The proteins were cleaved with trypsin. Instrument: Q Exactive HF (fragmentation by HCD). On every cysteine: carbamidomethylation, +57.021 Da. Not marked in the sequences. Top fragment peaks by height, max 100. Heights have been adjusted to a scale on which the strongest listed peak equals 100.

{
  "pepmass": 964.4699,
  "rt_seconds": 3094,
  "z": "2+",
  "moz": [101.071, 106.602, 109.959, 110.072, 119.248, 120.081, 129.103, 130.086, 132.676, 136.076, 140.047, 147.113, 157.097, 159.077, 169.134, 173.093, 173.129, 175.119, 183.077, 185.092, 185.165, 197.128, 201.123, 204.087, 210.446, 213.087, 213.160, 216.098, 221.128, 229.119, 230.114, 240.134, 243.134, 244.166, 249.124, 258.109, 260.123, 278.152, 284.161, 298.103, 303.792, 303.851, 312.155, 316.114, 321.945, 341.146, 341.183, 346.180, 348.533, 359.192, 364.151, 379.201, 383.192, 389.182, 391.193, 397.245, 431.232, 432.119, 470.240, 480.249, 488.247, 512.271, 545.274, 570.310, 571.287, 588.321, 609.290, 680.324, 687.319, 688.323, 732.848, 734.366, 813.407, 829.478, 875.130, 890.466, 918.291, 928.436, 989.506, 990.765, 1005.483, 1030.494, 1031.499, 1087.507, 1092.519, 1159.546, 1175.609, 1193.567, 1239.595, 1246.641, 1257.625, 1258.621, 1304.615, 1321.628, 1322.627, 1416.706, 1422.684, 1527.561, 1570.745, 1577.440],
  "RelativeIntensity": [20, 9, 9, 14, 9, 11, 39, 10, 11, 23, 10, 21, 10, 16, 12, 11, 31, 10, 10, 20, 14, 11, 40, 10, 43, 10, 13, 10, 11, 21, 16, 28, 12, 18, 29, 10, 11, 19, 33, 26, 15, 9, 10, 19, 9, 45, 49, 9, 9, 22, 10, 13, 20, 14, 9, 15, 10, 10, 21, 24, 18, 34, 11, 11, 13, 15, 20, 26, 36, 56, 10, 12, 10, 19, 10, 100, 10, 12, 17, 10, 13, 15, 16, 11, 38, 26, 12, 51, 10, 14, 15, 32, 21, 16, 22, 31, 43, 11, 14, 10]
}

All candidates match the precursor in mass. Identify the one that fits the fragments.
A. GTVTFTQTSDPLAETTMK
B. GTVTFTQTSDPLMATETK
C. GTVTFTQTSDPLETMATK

Option A: GTVTFTQTSDPLAETTMK.

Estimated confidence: 0.99
Peak identities: immonium Q (101.071), immonium F (120.081), y1-H2O (129.103), y1-NH3 (130.086), y1 (147.113), b2 (159.077), b3-H2O (240.134), y2 (278.152), b4-H2O (341.183), b4 (359.192), y3 (379.201), y4 (480.249), b5-H2O (488.247), int PLAET (512.271), y5 (609.290), y6 (680.324), y8 (890.466), y9 (1005.483), y10 (1092.519), y11 (1193.567), y12-NH3 (1304.615), y12 (1321.628), y12 isotope (1322.627), y13 (1422.684)